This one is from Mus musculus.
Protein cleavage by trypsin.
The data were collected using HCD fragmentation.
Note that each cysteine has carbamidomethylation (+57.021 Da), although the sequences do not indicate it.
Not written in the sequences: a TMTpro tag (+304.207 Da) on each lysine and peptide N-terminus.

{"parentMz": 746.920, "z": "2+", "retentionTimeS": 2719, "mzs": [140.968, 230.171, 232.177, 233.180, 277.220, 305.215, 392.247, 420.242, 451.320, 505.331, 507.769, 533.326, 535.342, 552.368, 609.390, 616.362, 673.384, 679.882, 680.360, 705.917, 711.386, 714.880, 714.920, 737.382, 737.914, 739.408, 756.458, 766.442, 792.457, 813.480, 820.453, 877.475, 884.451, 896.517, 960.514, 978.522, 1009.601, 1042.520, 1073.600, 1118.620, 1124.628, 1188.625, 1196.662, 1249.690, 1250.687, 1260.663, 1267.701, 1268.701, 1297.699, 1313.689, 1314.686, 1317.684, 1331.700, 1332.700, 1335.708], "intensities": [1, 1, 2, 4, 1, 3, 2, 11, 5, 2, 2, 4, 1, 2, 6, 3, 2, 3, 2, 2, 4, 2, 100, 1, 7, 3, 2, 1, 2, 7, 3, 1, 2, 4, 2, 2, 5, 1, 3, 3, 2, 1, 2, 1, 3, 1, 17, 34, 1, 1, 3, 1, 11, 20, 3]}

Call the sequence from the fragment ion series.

The neutral mass calculated from the precursor m/z 746.920 and charge 2+ is 1491.825 Da.

The y series goes from the C-terminus, and its starting value is water plus a proton (19.018):
y1 451.320: +432.302 = K(+304.21)
y2 552.368: +101.048 = T
y3 609.390: +57.022 = G
y4 756.458: +147.068 = F
y5 813.480: +57.022 = G
y6 960.514: +147.034 = M(+15.99)
y7 1073.600: +113.086 = L/I
Beyond the last y ion, up to the whole peptide (MH+): 419.23 = D with the terminal +304.21

b series read N-terminus first; origin at a proton (1.007):
b1 420.242: +419.235 = D with the terminal +304.21
b2 533.326: +113.084 = L/I
b3 680.360: +147.034 = M(+15.99)
b4 737.382: +57.022 = G
b5 884.451: +147.069 = F
b7 1042.520: +158.069 = a mass that would fit A + S, or G + T
Final b -> MH+ less water: 432.30 = K(+304.21)

The spectrum matches DLM[Oxidation]GFGTK, whose calculated mass is 1491.825 Da. The ladders do not distinguish L from I.

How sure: 99%
Ion assignments:
mz,ion
451.32,y1
552.37,y2
609.39,y3
756.46,y4
813.48,y5
960.51,y6
1073.60,y7
420.24,b1
533.33,b2
680.36,b3
737.38,b4
884.45,b5
1042.52,b7
535.34,y2-NH3
896.52,y6-CH4SO
1009.60,y7-CH4SO
616.36,b3-CH4SO
673.38,b4-CH4SO
820.45,b5-CH4SO
877.48,b6-CH4SO
978.52,b7-CH4SO
392.25,a1
505.33,a2
714.92,prec-CH4SO^2
737.91,prec-H2O^2
305.22,tag ion